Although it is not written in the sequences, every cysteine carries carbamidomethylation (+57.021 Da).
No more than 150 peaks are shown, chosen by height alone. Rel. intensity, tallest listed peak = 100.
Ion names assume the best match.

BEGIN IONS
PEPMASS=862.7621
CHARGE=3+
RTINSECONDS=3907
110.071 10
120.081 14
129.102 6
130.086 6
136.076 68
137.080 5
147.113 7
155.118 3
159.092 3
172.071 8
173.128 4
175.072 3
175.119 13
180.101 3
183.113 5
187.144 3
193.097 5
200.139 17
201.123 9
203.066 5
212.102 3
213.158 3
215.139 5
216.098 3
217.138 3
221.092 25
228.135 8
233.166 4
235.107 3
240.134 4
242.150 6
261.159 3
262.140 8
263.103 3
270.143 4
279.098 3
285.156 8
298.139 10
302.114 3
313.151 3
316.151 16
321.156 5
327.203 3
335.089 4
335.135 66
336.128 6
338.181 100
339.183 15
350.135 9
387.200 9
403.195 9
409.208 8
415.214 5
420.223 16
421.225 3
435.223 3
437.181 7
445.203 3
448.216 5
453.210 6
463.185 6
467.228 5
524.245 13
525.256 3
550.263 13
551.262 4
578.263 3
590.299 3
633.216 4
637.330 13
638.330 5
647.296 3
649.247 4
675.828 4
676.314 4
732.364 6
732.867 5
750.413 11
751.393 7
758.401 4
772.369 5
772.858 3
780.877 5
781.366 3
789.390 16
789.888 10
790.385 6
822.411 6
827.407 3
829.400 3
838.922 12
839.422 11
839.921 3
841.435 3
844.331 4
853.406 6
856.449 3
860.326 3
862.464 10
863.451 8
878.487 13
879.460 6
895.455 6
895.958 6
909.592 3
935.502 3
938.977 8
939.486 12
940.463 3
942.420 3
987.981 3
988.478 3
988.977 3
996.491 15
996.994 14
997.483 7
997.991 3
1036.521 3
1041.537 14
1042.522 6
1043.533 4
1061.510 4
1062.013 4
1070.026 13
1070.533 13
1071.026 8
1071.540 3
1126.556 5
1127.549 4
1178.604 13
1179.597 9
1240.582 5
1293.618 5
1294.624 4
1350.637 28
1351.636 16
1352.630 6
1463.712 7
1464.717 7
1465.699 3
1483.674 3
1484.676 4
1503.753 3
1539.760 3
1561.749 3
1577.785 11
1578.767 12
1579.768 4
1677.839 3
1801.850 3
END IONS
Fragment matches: 175.119 is y1, 338.181 is y2, 453.210 is y3, 524.245 is y4, 637.330 is y5, 750.413 is y6, 878.487 is y7, 1041.537 is y8, 1178.604 is y9, 1293.618 is y10, 1350.637 is y11, 675.828 is y11(2+), 1463.712 is y12, 732.364 is y12(2+), 1577.785 is y13, 789.390 is y13(2+), 838.922 is y14(2+), 895.455 is y15(2+), 938.977 is y16(2+), 996.491 is y17(2+), 1070.026 is y18(2+), 1126.556 is y19(2+), 221.092 is b2, 335.135 is b3, 448.216 is b4, 321.156 is y2-NH3, 780.877 is y13-NH3(2+), 987.981 is y17-NH3(2+), 1061.510 is y18-NH3(2+), 578.263 is b5-NH3, 193.097 is a2, 420.223 is a4, 172.071 is int(GN), 173.128 is int(SL-CO), 175.072 is int(DS-CO), 183.113 is int(SL-H2O), 200.139 is int(NL-CO), 201.123 is int(SL), 203.066 is int(DS), 213.158 is int(LV), 228.135 is int(NL), 233.166 is int(LF-CO), 235.107 is int(FD-CO), 242.150 is int(QL), 261.159 is int(LF), 263.103 is int(FD), 279.098 is int(DY), 285.156 is int(GNL), 298.139 is int(DSL-H2O), 316.151 is int(DSL), 327.203 is int(LVN), 350.135 is int(FDS), 110.071 is immonium H, 120.081 is immonium F, 136.076 is immonium Y, 137.080 is immonium Y+i, 339.183 is y2+i, 421.225 is a4+i, 638.330 is y5+i, 732.867 is y12(2+)+i, 789.888 is y13(2+)+i, 790.385 is y13(2+)+2i, 839.422 is y14(2+)+i, 839.921 is y14(2+)+2i, 895.958 is y15(2+)+i, 939.486 is y16(2+)+i, 988.478 is y17-NH3(2+)+i, 988.977 is y17-NH3(2+)+2i, 996.994 is y17(2+)+i, 1062.013 is y18-NH3(2+)+i, 1070.533 is y18(2+)+i, 1071.026 is y18(2+)+2i, 1179.597 is y9+i, 1294.624 is y10+i, 1351.636 is y11+i, 1352.630 is y11+2i, 1464.717 is y12+i
Best match: YGNLFDSLVNLGDHYQLLADYR
Assignment confidence: 99%
Modified residues: none
Theoretical neutral mass: 2585.2551 Da
Precursor error: +3.6 ppm
Cleavages seen: 20 of 21
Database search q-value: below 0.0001
Precursor neutral mass: 2585.264 Da

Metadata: The sample was digested using trypsin. The instrument was Q Exactive, and the fragmentation method was HCD.